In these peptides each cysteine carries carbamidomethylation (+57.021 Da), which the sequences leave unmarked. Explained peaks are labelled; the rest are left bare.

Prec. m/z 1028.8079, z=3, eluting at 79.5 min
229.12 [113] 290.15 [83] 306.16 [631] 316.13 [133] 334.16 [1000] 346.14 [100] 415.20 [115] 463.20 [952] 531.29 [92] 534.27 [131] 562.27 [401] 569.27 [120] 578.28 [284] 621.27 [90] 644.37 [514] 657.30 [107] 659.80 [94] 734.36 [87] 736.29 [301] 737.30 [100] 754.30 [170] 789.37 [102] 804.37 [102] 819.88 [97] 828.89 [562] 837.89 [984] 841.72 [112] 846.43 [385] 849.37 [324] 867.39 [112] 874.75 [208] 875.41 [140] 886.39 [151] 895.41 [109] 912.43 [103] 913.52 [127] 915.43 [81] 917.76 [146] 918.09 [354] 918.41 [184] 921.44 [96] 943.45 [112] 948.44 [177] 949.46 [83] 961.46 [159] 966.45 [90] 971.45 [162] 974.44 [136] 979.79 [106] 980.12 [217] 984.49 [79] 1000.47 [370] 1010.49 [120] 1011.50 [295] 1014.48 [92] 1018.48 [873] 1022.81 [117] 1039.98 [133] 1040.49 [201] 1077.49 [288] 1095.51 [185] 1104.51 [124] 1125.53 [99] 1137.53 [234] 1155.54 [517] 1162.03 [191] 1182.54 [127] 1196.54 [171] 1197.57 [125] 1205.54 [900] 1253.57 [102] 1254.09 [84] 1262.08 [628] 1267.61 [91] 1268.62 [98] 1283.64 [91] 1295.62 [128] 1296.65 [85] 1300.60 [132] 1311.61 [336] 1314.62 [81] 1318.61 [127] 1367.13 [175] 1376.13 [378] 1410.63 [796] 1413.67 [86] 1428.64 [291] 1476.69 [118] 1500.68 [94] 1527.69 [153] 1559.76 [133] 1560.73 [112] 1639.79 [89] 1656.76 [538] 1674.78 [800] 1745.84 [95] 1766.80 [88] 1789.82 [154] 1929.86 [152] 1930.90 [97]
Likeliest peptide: unknown

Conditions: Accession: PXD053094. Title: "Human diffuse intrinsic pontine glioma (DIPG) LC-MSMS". Species of origin: Homo sapiens. Experimental condition: material: anti-Flag immunoprecipitate from whole-cell lysate; extract: Flag affinity pull-down, SDS-PAGE gel bands. The protease used was trypsin. The peptide ions were fragmented by HCD; the mass spectrometer was Q Exactive HF.